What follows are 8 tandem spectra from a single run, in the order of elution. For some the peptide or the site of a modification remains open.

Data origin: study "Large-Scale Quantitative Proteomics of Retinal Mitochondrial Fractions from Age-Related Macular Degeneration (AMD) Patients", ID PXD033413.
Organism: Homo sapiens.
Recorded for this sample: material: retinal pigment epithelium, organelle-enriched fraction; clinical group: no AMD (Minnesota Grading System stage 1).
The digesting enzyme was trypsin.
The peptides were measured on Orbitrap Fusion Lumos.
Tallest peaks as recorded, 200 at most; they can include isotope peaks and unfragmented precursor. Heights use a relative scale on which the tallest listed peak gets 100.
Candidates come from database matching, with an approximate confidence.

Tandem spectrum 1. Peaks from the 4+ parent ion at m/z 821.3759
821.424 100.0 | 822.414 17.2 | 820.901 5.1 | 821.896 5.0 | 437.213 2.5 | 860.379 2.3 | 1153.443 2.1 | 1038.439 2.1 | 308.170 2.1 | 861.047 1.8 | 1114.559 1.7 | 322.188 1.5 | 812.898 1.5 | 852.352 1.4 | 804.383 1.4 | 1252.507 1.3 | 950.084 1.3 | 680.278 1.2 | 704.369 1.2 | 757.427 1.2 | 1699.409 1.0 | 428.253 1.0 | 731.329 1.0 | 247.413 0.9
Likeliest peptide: VAHEPVAPPEDKESESEAKVDGETASDSESR
Confidence: possible
Alternative assignments: none found
Ion assignments: 308.170 b3+, 437.213 b4+, 680.278 y6+, 704.369 b7+, 852.352 y8+, 860.379 y24+++, 1038.439 y10+, 1153.443 y11+, 1252.507 y12+

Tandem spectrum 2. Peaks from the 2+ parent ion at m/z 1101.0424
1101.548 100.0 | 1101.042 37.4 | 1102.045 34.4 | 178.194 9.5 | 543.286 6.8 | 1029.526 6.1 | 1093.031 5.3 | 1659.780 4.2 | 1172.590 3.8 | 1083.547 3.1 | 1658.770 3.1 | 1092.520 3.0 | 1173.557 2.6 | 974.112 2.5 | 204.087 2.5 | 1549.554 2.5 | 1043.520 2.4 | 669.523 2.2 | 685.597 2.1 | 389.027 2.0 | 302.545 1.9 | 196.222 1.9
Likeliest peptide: LVSSLREEDEYSIHPPSSR
Confidence: possible
Alternative assignments: none found
Ion assignments: 543.286 y5+, 1029.526 b9+, 1043.520 y9+, 1092.520 prec-NH3++, 1093.031 prec-NH3++ 13C, 1101.042 prec++, 1172.590 y10+, 1658.770 b14+, 1659.780 b14+ 13C

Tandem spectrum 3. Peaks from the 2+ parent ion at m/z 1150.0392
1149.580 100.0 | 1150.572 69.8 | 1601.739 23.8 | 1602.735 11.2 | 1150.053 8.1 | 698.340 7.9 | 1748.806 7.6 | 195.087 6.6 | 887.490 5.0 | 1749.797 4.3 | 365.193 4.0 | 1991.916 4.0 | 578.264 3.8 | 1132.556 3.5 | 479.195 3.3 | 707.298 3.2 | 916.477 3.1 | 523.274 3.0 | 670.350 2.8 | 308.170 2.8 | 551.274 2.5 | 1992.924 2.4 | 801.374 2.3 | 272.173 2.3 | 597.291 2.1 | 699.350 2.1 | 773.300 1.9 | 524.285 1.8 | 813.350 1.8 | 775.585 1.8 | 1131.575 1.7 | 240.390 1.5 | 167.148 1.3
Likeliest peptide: GHIGWFPAEC[Carbamidomethyl]VEEVQC[Carbamidomethyl]KPR
Confidence: probable
Alternative assignments: none found
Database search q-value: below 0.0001
Ion assignments: 195.087 b2+, 272.173 y2+, 308.170 b3+, 365.193 b4+, 523.274 a5+, 551.274 b5+, 578.264 b10++, 670.350 a6+, 698.340 b6+, 801.374 y13++, 916.477 y7+, 1601.739 y13+, 1602.735 y13+ 13C, 1748.806 y14+, 1749.797 y14+ 13C, 1991.916 y16+, 1992.924 y16+ 13C

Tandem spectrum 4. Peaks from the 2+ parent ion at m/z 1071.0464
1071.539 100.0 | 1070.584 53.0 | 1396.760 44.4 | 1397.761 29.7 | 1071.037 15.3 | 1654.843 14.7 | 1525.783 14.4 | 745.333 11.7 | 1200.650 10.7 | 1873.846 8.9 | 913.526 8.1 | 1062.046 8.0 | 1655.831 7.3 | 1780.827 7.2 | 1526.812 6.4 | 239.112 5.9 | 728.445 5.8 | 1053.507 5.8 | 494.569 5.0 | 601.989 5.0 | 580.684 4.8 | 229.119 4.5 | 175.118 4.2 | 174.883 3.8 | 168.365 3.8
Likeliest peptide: EAGTKEEPVTADVINPMALR
Confidence: probable
Alternative assignments: none found
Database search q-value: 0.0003
Ion assignments: 175.118 y1+, 745.333 b7+, 913.526 y8+, 1062.046 prec-H2O++, 1200.650 y11+, 1396.760 y13+, 1397.761 y13+ 13C, 1525.783 y14+, 1654.843 y15+

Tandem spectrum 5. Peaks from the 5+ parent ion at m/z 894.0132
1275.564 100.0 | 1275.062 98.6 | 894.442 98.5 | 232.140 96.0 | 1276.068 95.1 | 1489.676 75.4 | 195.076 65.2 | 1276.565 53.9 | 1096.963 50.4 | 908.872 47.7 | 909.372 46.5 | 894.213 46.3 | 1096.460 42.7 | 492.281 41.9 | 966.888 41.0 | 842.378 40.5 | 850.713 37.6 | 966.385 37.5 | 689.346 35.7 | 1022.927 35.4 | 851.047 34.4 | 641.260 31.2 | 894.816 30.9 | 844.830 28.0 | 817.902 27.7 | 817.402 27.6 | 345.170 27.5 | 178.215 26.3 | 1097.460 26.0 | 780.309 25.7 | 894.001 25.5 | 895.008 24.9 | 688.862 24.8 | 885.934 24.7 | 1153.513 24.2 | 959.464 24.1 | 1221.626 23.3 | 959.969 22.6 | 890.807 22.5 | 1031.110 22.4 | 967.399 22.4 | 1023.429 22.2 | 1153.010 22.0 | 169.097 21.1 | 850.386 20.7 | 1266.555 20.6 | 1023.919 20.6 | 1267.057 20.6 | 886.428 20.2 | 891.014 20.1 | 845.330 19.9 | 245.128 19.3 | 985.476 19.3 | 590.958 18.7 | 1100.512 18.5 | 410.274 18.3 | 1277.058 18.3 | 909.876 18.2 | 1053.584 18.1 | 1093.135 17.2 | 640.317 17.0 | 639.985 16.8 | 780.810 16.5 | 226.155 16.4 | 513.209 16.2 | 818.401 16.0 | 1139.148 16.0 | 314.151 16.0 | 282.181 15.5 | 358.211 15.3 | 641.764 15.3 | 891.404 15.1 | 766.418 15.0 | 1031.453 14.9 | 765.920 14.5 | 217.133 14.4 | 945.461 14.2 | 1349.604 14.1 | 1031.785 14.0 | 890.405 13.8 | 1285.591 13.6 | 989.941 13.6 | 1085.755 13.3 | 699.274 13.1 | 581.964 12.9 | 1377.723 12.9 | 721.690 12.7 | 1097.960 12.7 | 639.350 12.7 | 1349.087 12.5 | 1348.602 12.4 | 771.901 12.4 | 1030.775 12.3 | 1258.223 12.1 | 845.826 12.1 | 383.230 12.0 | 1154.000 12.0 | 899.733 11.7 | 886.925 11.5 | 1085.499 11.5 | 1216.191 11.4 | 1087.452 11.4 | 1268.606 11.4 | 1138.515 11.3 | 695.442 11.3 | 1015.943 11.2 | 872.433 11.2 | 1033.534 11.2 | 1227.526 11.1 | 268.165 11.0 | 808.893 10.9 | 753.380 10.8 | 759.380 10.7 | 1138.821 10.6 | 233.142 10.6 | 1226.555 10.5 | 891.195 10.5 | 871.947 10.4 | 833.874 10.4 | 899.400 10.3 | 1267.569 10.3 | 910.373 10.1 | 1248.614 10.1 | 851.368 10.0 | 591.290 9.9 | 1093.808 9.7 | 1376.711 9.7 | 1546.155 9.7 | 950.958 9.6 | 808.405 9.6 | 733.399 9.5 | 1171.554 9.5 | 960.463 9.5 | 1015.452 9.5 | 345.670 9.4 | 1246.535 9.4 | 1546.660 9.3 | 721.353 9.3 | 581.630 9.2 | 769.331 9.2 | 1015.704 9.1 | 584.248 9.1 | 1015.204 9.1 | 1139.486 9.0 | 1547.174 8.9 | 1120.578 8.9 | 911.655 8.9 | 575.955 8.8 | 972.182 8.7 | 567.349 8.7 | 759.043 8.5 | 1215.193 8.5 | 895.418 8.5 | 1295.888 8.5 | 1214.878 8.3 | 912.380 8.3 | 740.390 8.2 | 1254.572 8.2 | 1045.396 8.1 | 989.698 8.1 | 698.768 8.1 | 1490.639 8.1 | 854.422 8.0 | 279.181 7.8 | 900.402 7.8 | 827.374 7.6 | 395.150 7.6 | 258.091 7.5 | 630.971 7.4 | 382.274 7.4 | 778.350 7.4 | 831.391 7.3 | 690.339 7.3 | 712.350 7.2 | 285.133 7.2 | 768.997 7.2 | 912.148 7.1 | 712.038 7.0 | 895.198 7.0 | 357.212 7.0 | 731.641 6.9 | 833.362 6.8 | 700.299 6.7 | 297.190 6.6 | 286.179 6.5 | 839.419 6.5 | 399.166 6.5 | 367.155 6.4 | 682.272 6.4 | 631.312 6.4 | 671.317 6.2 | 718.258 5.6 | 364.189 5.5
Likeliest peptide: KPALTAIEGTAHGEPC[Carbamidomethyl]HFPFLFLDKEYDEC[Carbamidomethyl]TSDGREDGR
Confidence: confident
Alternative assignments: none found
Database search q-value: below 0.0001
Ion assignments: 169.097 internal PA, 217.133 internal FP-CO, 226.155 b2+, 232.140 y2+, 233.142 y2+ 13C, 245.128 internal FP, 258.091 internal PC[Carbamidomethyl], 279.181 b3-H2O+, 282.181 internal PAL, 285.133 internal HF, 297.190 b3+, 345.170 y6++, 345.670 y6++ 13C, 357.212 internal LDK, 358.211 internal PFL, 383.230 internal PALT, 395.150 internal PC[Carbamidomethyl]H, 410.274 b4+, 567.349 internal PALTAI, 590.958 b17+++, 591.290 b17+++ 13C, 639.985 b18+++, 640.317 b18+++ 13C, 641.260 y11++, 641.764 y11++ 13C, 671.317 y6-H2O+, 688.862 b14++, 695.442 b7+, 698.768 y12++, 699.274 y12++ 13C, 721.353 b20+++, 721.690 b20+++ 13C, 759.043 b21+++, 759.380 b21+++ 13C, 768.997 y19+++, 769.331 y19+++ 13C, 780.309 y13++, 780.810 y13++ 13C, 808.405 b16-H2O++, 808.893 b16-NH3++, 817.402 b16++, 817.902 b16++ 13C, 818.401 b16++ 13C2, 844.830 y14++, 845.330 y14++ 13C, 845.826 y14++ 13C2, 850.386 y21+++, 850.713 y21+++ 13C, 851.047 y21+++ 13C2, 885.934 b17++, 886.428 b17++ 13C, 886.925 b17++ 13C2, 890.405 prec-H2O^5, 891.404 y8+, 899.400 y22+++, 899.733 y22+++ 13C, 908.872 y15++, 909.372 y15++ 13C, 909.876 y15++ 13C2, 910.373 y15++ 13C3, 950.958 b18-NH3++, 959.464 b18++, 959.969 b18++ 13C, 960.463 b18++ 13C2, 966.385 y16++, 966.888 y16++ 13C, 1022.927 y17++, 1023.429 y17++ 13C, 1030.775 y25+++, 1031.110 y25+++ 13C, 1031.453 y25+++ 13C2, 1031.785 y25+++ 13C3, 1053.584 b11+, 1087.452 y18-H2O++, 1096.460 y18++, 1096.963 y18++ 13C, 1097.460 y18++ 13C2, 1097.960 y18++ 13C3, 1153.010 y19++, 1153.513 y19++ 13C, 1226.555 y20++, 1266.555 y21-NH3++, 1267.057 y21-NH3++ 13C, 1267.569 y21-NH3++ 13C2, 1275.062 y21++, 1275.564 y21++ 13C, 1276.068 y21++ 13C2, 1276.565 y21++ 13C3, 1348.602 y22++, 1376.711 b14+, 1377.723 b14+ 13C

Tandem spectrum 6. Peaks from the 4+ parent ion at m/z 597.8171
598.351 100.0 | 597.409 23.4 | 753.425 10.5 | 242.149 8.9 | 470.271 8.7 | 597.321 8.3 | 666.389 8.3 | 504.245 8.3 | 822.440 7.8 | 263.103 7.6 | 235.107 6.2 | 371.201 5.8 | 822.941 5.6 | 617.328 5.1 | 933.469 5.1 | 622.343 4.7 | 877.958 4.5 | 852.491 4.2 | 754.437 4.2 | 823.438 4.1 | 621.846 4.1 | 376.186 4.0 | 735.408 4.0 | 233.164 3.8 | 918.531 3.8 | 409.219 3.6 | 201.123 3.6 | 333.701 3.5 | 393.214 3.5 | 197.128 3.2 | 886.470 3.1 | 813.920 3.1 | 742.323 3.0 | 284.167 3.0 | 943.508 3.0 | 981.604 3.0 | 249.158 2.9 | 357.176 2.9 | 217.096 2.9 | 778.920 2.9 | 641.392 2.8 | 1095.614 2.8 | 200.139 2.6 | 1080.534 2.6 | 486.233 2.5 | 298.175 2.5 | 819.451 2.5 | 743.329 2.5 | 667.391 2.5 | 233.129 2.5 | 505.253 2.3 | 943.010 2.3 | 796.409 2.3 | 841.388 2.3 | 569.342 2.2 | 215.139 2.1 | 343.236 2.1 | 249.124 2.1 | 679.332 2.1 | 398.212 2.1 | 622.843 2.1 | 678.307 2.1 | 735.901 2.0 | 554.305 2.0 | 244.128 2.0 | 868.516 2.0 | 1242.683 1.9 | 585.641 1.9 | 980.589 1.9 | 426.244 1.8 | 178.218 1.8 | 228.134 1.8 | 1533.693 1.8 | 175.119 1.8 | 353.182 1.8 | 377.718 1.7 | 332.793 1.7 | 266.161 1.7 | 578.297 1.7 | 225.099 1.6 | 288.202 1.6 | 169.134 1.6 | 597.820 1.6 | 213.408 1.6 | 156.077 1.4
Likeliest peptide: FDLQIQSSNLFDKVSPVVSHK
Confidence: confident
Alternative assignments: none found
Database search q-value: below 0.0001
Ion assignments: 169.134 internal PV-CO, 197.128 internal PV, 200.139 internal NL-CO, 225.099 internal SH, 228.134 internal NL, 235.107 a2+, 242.149 internal LQ, 244.128 internal DK, 263.103 b2+, 266.161 y2-H2O+, 284.167 y2+, 333.701 y6++, 357.176 internal DLQ, 371.201 y3+, 376.186 b3+, 470.271 y4+, 486.233 b4-H2O+, 504.245 b4+, 505.253 b4+ 13C, 569.342 y5+, 597.820 prec++++, 617.328 b5+, 621.846 y11++, 622.343 y11++ 13C, 622.843 y11++ 13C2, 666.389 y6+, 667.391 y6+ 13C, 735.408 y13++, 753.425 y7+, 778.920 y14++, 813.920 y15-NH3++, 822.440 y15++, 822.941 y15++ 13C, 823.438 y15++ 13C2, 852.491 y8+, 877.958 y16-NH3++, 886.470 y16++, 943.010 y17++, 943.508 y17++ 13C, 980.589 y9+, 1095.614 y10+, 1242.683 y11+

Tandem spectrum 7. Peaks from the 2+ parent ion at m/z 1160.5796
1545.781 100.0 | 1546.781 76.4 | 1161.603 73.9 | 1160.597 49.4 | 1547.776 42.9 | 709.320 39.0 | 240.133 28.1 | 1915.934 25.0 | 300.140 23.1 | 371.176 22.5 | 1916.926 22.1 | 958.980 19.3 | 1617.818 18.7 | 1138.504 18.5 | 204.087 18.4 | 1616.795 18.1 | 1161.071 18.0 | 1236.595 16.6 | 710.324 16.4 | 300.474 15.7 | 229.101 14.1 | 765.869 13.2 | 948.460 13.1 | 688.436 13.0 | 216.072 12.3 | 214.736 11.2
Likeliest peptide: GSLFPMAAPVLVIEADHHMER
Confidence: probable
Alternative assignments: none found
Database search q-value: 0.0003
Ion assignments: 229.101 internal PM, 240.133 b3-H2O+, 300.140 internal PMA, 371.176 internal PMAA, 709.320 y5+, 710.324 y5+ 13C, 1236.595 y10+, 1545.781 y13+, 1546.781 y13+ 13C, 1547.776 y13+ 13C2, 1616.795 y14+, 1915.934 y17+, 1916.926 y17+ 13C

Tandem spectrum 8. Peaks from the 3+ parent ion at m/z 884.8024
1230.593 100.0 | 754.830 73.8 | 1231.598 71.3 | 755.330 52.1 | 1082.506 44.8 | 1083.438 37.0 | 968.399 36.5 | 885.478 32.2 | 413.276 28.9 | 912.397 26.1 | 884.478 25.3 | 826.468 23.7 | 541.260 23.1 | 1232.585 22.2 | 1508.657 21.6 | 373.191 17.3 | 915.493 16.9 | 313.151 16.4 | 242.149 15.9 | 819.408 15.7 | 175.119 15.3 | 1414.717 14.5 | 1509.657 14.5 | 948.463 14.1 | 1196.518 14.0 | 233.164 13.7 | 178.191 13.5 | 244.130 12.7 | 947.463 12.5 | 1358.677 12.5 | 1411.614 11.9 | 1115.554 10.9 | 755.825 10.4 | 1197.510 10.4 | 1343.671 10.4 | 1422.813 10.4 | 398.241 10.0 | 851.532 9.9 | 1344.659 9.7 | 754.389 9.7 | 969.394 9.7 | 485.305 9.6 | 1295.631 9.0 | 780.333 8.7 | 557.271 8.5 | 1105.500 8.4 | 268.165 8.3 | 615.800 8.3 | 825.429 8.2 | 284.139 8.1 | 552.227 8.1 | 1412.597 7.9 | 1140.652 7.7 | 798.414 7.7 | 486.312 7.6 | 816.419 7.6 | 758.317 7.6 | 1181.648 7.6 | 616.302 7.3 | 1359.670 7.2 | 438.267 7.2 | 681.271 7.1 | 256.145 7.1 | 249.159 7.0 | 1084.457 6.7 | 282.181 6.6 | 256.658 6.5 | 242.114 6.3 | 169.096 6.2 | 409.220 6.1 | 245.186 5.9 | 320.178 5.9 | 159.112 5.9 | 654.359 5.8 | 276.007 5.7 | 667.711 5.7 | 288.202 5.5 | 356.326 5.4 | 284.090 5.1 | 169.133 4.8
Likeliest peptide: KSVGLPVAVQC[Carbamidomethyl]VALPWQEELC[Carbamidomethyl]LR
Confidence: probable
Alternative assignments: none found
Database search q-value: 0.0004
Ion assignments: 175.119 y1+, 244.130 internal SVG, 268.165 internal GLP, 282.181 internal ALP, 288.202 y2+, 398.241 internal VAVQ, 485.305 b5+, 615.800 y9++, 616.302 y9++ 13C, 819.408 y6+, 851.532 b9+, 947.463 y7+, 948.463 y7+ 13C, 1230.593 y9+, 1231.598 y9+ 13C, 1343.671 y10+, 1414.717 y11+, 1422.813 b14+